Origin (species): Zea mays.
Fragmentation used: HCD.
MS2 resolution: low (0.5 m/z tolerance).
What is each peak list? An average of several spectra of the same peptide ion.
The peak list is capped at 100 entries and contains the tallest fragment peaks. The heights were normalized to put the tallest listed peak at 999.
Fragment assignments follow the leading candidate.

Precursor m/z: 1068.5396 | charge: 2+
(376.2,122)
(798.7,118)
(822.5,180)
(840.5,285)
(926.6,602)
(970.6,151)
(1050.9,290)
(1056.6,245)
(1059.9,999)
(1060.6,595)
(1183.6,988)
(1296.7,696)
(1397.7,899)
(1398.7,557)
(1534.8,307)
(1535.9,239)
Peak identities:
y8: 926.6
y10 +QE: 1183.6
y11 +I: 1296.7
y12 +T: 1397.7
y13 +H: 1534.8
b7: 840.5
b7-H2O: 822.5
precursor-H2O++: 1059.9
y12 13C: 1398.7
y13 13C: 1535.9
Peptide call: LLFNNHTIQEYATSETVR
Confidence: 90%
Modified residues: none
Theoretical neutral mass: 2135.0647 Da
Bond coverage: 5 of 17